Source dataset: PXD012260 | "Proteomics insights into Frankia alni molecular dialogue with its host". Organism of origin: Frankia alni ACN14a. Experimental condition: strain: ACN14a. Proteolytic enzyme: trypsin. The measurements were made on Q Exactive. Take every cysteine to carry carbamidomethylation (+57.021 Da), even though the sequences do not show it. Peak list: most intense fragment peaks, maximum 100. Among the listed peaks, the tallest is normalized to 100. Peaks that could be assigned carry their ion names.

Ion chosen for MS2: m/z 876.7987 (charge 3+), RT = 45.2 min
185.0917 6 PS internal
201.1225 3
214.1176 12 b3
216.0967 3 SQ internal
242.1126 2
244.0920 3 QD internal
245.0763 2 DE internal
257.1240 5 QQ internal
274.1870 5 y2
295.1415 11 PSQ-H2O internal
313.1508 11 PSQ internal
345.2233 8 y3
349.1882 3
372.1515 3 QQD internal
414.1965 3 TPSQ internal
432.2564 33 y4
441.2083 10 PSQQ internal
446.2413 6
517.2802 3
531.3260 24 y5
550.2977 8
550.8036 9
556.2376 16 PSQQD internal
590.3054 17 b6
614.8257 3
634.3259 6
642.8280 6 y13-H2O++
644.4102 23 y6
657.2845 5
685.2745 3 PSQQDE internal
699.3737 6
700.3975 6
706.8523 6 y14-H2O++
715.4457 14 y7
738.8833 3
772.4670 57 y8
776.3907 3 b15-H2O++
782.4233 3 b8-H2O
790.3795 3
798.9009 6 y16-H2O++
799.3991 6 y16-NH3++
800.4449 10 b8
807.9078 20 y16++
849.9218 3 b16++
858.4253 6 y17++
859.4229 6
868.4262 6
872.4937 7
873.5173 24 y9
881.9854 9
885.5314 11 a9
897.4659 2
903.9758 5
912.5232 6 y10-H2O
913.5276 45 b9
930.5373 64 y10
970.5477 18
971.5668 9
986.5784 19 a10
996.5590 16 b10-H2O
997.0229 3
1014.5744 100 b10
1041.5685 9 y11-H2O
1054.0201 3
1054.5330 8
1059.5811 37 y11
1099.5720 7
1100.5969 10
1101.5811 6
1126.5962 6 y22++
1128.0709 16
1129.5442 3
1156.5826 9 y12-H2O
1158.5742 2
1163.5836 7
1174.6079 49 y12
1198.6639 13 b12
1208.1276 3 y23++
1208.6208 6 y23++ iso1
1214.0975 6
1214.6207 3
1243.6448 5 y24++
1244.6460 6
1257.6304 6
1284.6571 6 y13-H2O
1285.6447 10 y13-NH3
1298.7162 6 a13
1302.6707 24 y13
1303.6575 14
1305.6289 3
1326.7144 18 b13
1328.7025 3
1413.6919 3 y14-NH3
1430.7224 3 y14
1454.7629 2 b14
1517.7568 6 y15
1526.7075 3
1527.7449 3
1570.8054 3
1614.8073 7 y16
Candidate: AAAYGRPLLTPSQQDEGTGALVSAVR
Conf.: very strong, 99%
Modifications: none; Calculated mass: 2627.3667 Da; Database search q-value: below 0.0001; Species: Frankia alni; Precursor neutral mass: 2627.374 Da